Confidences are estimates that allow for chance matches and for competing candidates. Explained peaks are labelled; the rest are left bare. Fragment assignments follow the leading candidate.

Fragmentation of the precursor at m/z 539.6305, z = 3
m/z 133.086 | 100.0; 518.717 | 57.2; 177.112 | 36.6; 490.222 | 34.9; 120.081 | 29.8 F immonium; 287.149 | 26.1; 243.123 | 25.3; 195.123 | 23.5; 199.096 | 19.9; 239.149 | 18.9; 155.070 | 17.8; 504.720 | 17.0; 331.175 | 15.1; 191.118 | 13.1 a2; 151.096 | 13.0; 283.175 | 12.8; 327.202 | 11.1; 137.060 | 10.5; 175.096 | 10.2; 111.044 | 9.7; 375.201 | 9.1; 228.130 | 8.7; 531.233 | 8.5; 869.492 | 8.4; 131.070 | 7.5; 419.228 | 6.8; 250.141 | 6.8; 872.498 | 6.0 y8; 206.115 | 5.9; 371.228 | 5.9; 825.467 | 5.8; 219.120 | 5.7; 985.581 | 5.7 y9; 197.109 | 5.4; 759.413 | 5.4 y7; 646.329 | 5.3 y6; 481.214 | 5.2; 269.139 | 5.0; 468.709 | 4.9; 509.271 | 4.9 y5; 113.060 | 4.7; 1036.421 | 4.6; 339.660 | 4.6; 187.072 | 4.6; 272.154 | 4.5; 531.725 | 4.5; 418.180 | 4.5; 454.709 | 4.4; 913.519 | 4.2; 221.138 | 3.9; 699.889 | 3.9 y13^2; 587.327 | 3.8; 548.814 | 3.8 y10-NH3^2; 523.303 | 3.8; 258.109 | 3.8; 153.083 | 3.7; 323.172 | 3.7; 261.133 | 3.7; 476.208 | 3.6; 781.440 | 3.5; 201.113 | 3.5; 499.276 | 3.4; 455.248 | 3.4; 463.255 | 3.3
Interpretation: FAGEVQLLLHYAGAK 0.90
PTMs: none
Chemical formula: C76H117N19O20
Monoisotopic mass: 1615.8722 Da
Explained intensity: 11%
Backbone bonds with an ion: 6 of 14
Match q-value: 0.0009
Observed mass: 1615.870 Da

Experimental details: The specimen is from Arabidopsis thaliana. Conditions of this sample: material: seedlings; time: 1 week old; genotype: gyf-1 complemented with pGYF1-GYF1-GFP; treatment: GFP-Trap pull-down; extract: GFP-Trap immunoprecipitate, on-bead digest. The digest was prepared with trypsin. Fragmentation by HCD; spectra measured on Orbitrap Eclipse.